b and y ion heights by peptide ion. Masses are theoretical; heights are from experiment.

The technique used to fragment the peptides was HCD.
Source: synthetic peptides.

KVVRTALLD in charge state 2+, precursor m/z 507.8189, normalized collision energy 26
134.045;96 y1
228.171;45 b2
247.129;321 y2
327.239;13 b3
328.216;27 b6 2+
360.213;30 y3
384.758;442 b7 2+
431.250;5 y4
441.300;1000 b8 2+
483.340;38 b4
532.298;8 y5
584.388;14 b5
655.425;98 b6
688.399;48 y6
768.509;507 b7
787.467;361 y7
881.593;89 b8
886.536;310 y8

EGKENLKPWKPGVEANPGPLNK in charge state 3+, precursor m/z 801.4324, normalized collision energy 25
147.113;111 y1
261.156;147 y2
444.209;73 b4
471.293;58 y4
596.820;1000 y12 2+
605.833;364 b10 2+
625.367;342 y6
660.867;110 y13 2+
671.336;161 b6
732.404;65 b13 2+
739.410;208 y7
796.925;84 b14 2+
799.431;279 b7
810.447;94 y8
866.481;193 y16 2+
889.465;253 b16 2+
923.023;67 y17 2+
939.489;118 y9
966.502;88 b18 2+
980.044;70 y18 2+
1044.565;141 y19 2+
1095.579;59 y11
1192.632;506 y12
1210.658;213 b10

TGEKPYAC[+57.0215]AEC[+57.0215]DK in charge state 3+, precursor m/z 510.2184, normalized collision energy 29
147.113;304 y1
159.076;455 b2
262.140;138 y2
288.119;101 b3
374.187;120 b7 2+
391.644;397 y6 2+
416.214;99 b4
422.170;242 y3
551.213;429 y4
557.221;221 y9 2+
621.268;373 y10 2+
622.250;1000 y5
676.330;301 b6
685.789;254 y11 2+
714.300;842 y12 2+
747.367;387 b7
782.281;667 y6
853.318;171 y7
1113.434;331 y9

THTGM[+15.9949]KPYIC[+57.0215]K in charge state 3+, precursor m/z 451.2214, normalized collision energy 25
147.113;101 y1
239.114;584 b2
307.143;197 y2
336.660;68 b6 2+
340.162;42 b3
340.675;335 y5 2+
404.723;201 y6 2+
506.751;193 y8 2+
544.218;96 b5
557.275;1000 y9 2+
583.291;112 y4
603.276;169 b10 2+
625.805;82 y10 2+
672.313;99 b6
680.344;398 y5

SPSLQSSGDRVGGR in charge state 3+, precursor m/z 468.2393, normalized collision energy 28
175.119;30 y1
185.092;144 b2
272.124;52 b3
272.669;40 y5 2+
289.162;17 y3
330.183;6 y6 2+
358.694;13 y7 2+
385.208;18 b4
388.230;7 y4
402.210;49 y8 2+
445.726;289 y9 2+
509.755;494 y10 2+
513.267;14 b5
544.331;10 y5
557.778;5 b11 2+
566.297;324 y11 2+
600.299;8 b6
609.813;1000 y12 2+
614.799;38 b13 2+
658.339;77 y13 2+

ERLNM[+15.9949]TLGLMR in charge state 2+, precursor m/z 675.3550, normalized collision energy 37
175.119;1000 y1
286.151;184 b2
306.159;141 y2
476.265;266 y4
589.349;478 y5
610.834;105 y10 2+
690.397;178 y6
931.467;61 b8
1044.551;115 b9

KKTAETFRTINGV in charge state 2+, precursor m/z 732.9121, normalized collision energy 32
257.197;360 b2
358.245;89 b3
558.325;79 b5
588.840;107 b10 2+
645.862;107 b11 2+
668.865;351 y12 2+
806.441;83 b7
806.452;83 y7
907.500;220 y8
1036.542;243 y9
1107.579;456 y10
1208.627;1000 y11
1336.722;165 y12

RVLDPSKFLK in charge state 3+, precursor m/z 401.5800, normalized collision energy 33
147.113;148 y1
185.134;1 b3 2+
204.136;2 y3 2+
242.648;3 b4 2+
256.177;146 b2
260.197;82 y2
268.184;4 y4 2+
291.174;2 b5 2+
360.226;204 y6 2+
369.261;188 b3
407.265;128 y3
472.272;32 b8 2+
484.288;1000 b4
528.814;8 b9 2+
535.360;69 y4
581.341;14 b5
622.392;210 y5
668.373;58 b6
719.445;40 y6
796.468;21 b7
834.472;2 y7
943.536;2 b8

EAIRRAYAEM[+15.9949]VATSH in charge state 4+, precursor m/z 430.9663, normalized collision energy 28
156.077;905 y1
201.087;20 b2
208.100;18 y4 2+
243.109;184 y2
344.156;338 y3
354.189;27 b9 3+
403.201;28 b10 3+
466.259;133 b8 2+
514.262;132 y5
530.780;1000 b9 2+
604.298;723 b10 2+
653.832;177 b11 2+
704.344;20 y12 2+

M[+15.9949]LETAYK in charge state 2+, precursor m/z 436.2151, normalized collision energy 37
147.113;931 y1
261.127;173 b2
310.176;1000 y2
381.213;357 y3
390.169;99 b3
482.261;449 y4
491.217;10 b4
611.304;365 y5
724.388;130 y6

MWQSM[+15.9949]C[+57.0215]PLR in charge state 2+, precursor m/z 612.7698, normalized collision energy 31
175.119;122 y1
288.203;26 y2
318.127;468 b2
346.665;6 y5 2+
385.256;242 y3
446.186;86 b3
454.210;29 y7 2+
533.218;19 b4
545.286;232 y4
547.250;94 y8 2+
692.322;128 y5
779.354;808 y6
907.412;1000 y7
1093.492;122 y8

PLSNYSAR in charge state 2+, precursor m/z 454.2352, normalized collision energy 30
175.119;52 y1
211.144;195 b2
246.156;15 y2
298.176;45 b3
333.188;46 y3
412.219;10 b4
496.251;79 y4
575.282;5 b5
610.294;114 y5
697.326;1000 y6
810.410;368 y7